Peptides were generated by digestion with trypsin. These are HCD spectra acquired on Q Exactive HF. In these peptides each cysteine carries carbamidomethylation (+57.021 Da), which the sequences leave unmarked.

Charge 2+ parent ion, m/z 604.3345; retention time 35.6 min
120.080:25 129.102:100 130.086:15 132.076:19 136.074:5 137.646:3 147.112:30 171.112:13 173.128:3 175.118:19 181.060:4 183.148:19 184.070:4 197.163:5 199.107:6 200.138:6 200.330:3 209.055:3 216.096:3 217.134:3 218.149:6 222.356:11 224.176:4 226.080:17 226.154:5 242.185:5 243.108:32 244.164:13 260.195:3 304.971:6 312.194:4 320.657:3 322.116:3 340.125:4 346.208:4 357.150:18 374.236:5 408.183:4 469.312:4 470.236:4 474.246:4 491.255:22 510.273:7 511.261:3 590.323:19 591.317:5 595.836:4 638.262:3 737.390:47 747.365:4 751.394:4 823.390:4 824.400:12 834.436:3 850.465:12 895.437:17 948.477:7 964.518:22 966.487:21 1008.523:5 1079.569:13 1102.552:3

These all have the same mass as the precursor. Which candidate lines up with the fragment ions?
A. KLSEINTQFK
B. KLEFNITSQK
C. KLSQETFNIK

Answer: C (KLSQETFNIK). b and y ions matched in the spectrum: 4 for A, 4 for B and 9 for C.

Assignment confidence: 0.99
Annotated peaks:
ion	m/z
y1-H2O+	129.10
y1+	147.11
immonium F	120.08
y8+	966.49
y1-NH3+	130.09
y9+	1079.57
b8+	948.48
y3+	374.24
b2+	242.19
y6+	751.39
b3-NH3+	312.19
b2-H2O+	224.18
y2+	260.20
b7+	834.44